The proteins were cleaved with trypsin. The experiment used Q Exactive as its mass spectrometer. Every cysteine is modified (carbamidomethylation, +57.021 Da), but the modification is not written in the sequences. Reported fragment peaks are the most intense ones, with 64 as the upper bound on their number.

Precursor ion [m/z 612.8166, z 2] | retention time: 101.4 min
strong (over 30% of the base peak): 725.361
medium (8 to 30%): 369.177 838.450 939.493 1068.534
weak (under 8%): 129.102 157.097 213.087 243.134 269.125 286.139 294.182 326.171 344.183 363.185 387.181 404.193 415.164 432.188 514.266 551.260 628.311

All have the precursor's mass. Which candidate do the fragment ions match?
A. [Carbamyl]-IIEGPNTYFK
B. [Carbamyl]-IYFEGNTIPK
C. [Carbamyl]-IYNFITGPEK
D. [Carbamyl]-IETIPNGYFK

Chosen: D ([Carbamyl]-IETIPNGYFK). Matched b and y ion counts: 3 for A, 2 for B, 2 for C and 10 for D.

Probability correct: 85%
Identified fragments: {"y2": 294.182, "y4": 514.266, "y5": 628.311, "y6": 725.361, "y6 2+": 363.185, "y7": 838.450, "y8": 939.493, "y9": 1068.534, "b1": 157.097, "b2": 286.139, "b3-H2O": 369.177, "a1": 129.102, "int PNG": 269.125, "int ETI-H2O": 326.171, "int ETI": 344.183, "int PNGY": 432.188}